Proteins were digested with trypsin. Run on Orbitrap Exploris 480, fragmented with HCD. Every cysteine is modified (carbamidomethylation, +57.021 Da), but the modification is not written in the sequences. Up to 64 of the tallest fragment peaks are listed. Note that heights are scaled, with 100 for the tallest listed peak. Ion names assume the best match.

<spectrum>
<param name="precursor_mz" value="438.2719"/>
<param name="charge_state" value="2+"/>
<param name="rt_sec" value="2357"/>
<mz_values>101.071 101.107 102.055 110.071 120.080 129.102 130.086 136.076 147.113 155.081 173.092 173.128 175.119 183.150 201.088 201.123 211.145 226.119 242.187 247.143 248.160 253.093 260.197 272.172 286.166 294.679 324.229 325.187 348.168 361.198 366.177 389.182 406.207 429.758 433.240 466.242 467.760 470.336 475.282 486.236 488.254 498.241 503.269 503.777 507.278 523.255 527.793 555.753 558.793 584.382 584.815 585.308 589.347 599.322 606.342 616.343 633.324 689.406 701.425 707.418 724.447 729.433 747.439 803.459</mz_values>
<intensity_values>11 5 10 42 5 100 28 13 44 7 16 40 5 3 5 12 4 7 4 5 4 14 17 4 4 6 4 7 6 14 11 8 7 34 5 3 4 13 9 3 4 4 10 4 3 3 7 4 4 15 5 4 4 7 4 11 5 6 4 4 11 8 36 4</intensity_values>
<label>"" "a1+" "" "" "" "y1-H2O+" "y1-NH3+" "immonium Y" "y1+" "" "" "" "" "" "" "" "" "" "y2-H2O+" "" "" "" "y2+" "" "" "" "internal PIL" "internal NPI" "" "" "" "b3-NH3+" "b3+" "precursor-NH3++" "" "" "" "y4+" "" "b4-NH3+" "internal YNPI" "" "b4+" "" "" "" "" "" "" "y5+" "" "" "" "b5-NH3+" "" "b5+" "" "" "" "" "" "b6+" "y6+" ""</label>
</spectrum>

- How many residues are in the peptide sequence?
  7 residues in total.

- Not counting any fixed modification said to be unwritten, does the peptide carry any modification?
  No modifications to list.

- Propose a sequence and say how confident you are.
  KYNPILK
Reliability: 0.99

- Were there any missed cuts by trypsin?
  1 left uncut: after K1.

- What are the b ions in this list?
  b3, b4, b5 and b6.